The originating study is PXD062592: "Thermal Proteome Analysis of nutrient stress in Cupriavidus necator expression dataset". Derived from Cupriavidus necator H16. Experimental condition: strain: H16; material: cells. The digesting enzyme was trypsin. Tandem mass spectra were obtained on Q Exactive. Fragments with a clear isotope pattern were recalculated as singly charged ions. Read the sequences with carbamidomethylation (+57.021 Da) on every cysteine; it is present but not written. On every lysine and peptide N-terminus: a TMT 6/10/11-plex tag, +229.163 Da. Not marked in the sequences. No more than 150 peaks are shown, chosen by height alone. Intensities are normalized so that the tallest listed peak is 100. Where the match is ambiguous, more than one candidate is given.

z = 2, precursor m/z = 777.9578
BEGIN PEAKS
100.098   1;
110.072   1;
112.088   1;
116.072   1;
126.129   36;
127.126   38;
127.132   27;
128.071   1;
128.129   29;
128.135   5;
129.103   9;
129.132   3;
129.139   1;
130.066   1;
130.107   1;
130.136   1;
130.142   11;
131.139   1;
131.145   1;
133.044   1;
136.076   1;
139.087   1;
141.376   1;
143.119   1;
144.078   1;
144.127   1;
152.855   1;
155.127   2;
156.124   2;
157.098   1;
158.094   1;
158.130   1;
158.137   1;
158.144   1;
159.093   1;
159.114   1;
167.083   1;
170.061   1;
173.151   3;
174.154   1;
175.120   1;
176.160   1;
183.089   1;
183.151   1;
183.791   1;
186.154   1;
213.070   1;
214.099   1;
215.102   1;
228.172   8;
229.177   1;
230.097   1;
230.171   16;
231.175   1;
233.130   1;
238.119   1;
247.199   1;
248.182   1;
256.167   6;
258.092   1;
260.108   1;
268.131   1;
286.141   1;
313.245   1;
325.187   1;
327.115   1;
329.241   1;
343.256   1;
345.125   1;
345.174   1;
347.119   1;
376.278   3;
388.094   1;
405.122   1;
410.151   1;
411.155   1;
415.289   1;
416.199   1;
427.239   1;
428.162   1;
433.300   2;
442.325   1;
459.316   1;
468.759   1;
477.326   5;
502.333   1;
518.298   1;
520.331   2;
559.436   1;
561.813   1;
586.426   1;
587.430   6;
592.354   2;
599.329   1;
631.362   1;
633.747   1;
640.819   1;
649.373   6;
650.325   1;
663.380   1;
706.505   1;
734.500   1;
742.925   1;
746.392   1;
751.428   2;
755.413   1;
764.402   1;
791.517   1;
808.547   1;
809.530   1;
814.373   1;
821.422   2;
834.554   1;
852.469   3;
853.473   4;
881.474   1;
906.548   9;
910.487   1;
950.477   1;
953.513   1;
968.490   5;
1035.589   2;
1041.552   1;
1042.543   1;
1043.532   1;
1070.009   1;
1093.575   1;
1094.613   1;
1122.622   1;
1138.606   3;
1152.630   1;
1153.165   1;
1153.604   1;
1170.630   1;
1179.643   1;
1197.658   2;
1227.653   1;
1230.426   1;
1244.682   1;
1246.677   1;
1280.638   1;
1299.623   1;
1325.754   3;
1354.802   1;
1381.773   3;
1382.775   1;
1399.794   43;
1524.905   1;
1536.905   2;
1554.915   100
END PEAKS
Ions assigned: 376.28: y1 +K; 433.30: y2 +G; 520.33: y3 +S; 649.37: y4 +E; 325.19: y4^2; 764.40: y5 +D; 821.42: y6 +G; 968.49: y7 +F; 587.43: b1 +K; 734.50: b2 +F; 791.52: b3 +G; 906.55: b4 +D; 1035.59: b5 +E; 518.30: b5^2; 1122.62: b6 +S; 561.81: b6^2; 1179.64: b7 +G; 415.29: y2-H2O; 631.36: y4-H2O; 746.39: y5-H2O; 950.48: y7-H2O; 559.44: a1; 706.51: a2; 1554.92: prec; 230.17: intact tag; 126.13: reporter; 127.13: reporter; 127.13: reporter; 128.13: reporter; 128.14: reporter; 129.13: reporter; 129.14: reporter; 130.14: reporter; 130.14: reporter; 131.14: reporter; 131.15: reporter; 231.18: intact tag isotope
First choice: KFGDESGK
Chance of being right: 99%
Monoisotopic mass: 1553.9022 Da
Precursor error: -0.7 ppm
Matched intensity: 69%
Cleavages seen: 7 of 7
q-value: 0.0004
Source protein: DNA-directed RNA polymerase subunit alpha (rpoA, Q0K645)
Precursor neutral mass: 1553.901 Da